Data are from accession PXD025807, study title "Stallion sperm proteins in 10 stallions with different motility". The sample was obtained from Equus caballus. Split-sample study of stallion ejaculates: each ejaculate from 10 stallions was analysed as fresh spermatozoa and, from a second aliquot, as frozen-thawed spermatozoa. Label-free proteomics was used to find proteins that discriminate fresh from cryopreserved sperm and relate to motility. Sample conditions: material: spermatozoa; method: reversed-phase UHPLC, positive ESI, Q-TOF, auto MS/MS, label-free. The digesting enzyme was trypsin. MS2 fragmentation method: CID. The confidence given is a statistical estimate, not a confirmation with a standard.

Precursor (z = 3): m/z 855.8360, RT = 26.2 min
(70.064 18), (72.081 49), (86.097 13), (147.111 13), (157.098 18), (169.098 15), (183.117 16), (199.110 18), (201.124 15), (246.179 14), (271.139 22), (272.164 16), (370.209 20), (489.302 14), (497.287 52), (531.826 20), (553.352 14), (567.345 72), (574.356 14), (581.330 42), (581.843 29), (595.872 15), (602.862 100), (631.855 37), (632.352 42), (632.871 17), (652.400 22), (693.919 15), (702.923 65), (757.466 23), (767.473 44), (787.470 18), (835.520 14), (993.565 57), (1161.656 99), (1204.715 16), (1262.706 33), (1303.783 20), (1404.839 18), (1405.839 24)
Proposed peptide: GVAGALRPLVQAAVTPAPEPPVLDVK
Confidence: 90%
Modifications: none
Calculated monoisotopic mass: 2564.4690 Da
Precursor mass error: +6.7 ppm
Bonds covered: 11 of 25
Source protein: Cytochrome b-c1 complex subunit Rieske, mitochondrial (UQCRFS1, F6QGE9)
Measured neutral mass: 2564.486 Da
Residues the ladder does not order: G1-V2, A3-L9, V10-Q11, P16-A17, P18-E19, P20-D24
Assigned peaks: {"b13++": 602.862, "y11": 1161.656, "b12++": 567.345, "b15++": 702.923, "y9": 993.565, "y9++": 497.287, "immonium V": 72.081, "y7": 767.473, "y11++": 581.330, "y12++ M+1": 632.352, "y12++": 631.855, "y12": 1262.706, "b15 M+1": 1405.839, "internal QAA": 271.139, "b14++": 652.400, "internal VQAA": 370.209, "b14": 1303.783, "b11++": 531.826, "internal TP": 199.110, "b2": 157.098, "b15": 1404.839, "immonium P": 70.064, "b13": 1204.715, "b15-H2O++": 693.919, "internal VT": 201.124, "internal PA": 169.098, "y2": 246.179, "b9": 835.520, "y1": 147.111, "immonium L/I": 86.097}